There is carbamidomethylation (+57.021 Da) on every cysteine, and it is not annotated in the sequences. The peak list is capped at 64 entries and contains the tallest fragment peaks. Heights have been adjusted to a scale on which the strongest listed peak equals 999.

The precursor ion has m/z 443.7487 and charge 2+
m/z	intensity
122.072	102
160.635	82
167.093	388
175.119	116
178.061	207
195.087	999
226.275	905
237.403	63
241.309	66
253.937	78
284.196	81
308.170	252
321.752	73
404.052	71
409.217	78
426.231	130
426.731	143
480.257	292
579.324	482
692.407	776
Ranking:
  GHLVAYAR | 99%
Formula: C40H63N13O10; Mass error: +0.9 ppm; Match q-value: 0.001; From protein: DNA-directed RNA polymerase subunit beta'' (rpoC2, Q7PCJ6); Organism: Chlamydomonas reinhardtii; Neutral mass: 885.483 Da; Order not fixed by the main ion series: G1-H2, Y6-A7
Fragment assignments: y1 +R at 175.119 | y3 +YA at 409.217 | y4 +A at 480.257 | y5 +V at 579.324 | y6 +L at 692.407 | b2 +GH at 195.087 | b3 +L at 308.170 | a2 at 167.093 | int(LVA) at 284.196

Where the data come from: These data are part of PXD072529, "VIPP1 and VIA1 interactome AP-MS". The study covers Synechocystis sp. PCC 6803 and Chlamydomonas reinhardtii. Conditions of this sample: extract: co-immunoprecipitation eluate, in-gel trypsin digest. The proteins were cleaved with trypsin. Peptides were fragmented with HCD.